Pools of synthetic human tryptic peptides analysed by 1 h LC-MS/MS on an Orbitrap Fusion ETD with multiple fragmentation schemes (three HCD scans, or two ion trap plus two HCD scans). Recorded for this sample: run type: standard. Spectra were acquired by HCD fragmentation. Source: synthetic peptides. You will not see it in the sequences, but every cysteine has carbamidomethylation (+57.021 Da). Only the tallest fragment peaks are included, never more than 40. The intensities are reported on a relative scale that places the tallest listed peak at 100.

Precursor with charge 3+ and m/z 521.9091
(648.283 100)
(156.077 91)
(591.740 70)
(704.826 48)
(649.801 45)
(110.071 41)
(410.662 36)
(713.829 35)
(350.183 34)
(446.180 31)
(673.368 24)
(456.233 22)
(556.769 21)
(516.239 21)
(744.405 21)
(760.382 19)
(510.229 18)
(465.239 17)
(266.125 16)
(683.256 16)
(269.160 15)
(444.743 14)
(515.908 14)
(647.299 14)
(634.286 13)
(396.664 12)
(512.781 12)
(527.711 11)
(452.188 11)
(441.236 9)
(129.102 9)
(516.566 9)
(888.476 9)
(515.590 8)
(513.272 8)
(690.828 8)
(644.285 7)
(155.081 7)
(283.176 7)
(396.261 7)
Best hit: HQADACHAYQIIH
Match confidence: 0.99
Other candidates: none
Modifications: only the fixed ones | Formula: C67H98N22O20S | Calculated monoisotopic mass: 1562.7048 Da | Precursor mass error: +0.4 ppm | Backbone bonds with an ion: 10 of 12 | Residues the ladder does not order: A3-D4, A5-C6
What each peak is: [(156.077, "y1"), (269.160, "y2"), (673.368, "y5"), (744.405, "y6"), (441.236, "y7 2+"), (556.769, "y9 2+"), (649.801, "y11 2+"), (713.829, "y12 2+"), (266.125, "b2"), (452.188, "b4"), (683.256, "b6"), (410.662, "b7 2+"), (446.180, "b8 2+"), (527.711, "b9 2+"), (591.740, "b10 2+"), (648.283, "b11 2+"), (704.826, "b12 2+"), (515.908, "p-H2O 3+"), (516.239, "p-NH3 3+"), (110.071, "imm(H)")]